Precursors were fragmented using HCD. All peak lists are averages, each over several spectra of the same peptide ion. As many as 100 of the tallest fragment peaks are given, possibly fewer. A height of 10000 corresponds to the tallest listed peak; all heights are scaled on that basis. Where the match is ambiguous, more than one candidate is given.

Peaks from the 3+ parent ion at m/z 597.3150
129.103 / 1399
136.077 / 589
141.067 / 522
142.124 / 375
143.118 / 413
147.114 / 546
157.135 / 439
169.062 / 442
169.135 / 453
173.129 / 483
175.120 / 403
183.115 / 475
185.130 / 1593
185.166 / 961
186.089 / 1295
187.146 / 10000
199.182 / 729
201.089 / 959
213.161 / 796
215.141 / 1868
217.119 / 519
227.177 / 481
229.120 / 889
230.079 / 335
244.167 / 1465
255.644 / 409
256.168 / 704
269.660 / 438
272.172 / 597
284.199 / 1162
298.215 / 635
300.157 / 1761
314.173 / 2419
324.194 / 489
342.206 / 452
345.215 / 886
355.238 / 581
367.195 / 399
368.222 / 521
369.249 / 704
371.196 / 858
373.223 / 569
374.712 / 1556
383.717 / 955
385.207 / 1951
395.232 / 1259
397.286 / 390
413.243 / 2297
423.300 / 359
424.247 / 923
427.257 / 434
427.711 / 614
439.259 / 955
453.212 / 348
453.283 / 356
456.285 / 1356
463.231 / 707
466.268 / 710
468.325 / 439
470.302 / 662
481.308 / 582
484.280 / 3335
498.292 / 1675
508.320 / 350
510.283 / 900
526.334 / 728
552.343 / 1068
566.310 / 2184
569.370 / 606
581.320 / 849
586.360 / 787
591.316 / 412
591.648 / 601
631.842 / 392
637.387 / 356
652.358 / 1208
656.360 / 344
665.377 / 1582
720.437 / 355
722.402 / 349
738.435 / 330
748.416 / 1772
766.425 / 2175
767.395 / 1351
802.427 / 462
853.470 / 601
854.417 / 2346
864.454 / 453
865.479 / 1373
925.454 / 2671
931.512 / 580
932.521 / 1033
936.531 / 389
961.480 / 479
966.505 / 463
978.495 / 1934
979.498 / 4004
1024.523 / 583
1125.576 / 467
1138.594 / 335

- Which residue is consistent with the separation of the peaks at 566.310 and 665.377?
  A gap of 99.067 fits valine (V), residue mass 99.068.

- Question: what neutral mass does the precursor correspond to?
  The m/z less the proton mass (1.00728), all multiplied by 3, is 1788.923 Da.

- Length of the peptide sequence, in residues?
  Its length is 18 residues.

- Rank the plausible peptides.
  1. Q[-17.0265]RGGAIVTVASDAAHTPR (0.99)

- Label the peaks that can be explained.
  y1 = 175.120 | internal GGA = 186.089 | y4^2 = 255.644 | y2 = 272.172 | internal AIV = 284.199 | y3 = 373.223 | b8-18^2 = 374.712 | b8^2 = 383.717 | b9-18^2 = 424.247 | y8^2 = 427.711 | y9^2 = 463.231 | y4 = 510.283 | b6 = 566.310 | y5 = 581.320 | p-18^3 = 591.316 | p-17^3 = 591.648 | a7 = 637.387 | y6 = 652.358 | b7 = 665.377 | a8 = 738.435 | b8-18 = 748.416 | b8 = 766.425 | y8 = 854.417 | y9 = 925.454 | b10 = 936.531 | y10 = 1024.523 | y11 = 1125.576 | b12 = 1138.594

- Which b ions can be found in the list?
  b6, b7, b8, b10 and b12.

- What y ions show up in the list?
  y1, y2, y3, y4, y5, y6, y8, y9, y10 and y11.

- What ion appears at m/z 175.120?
  The signal at m/z 175.120 corresponds to y1, namely the last residue (R), charge 1+.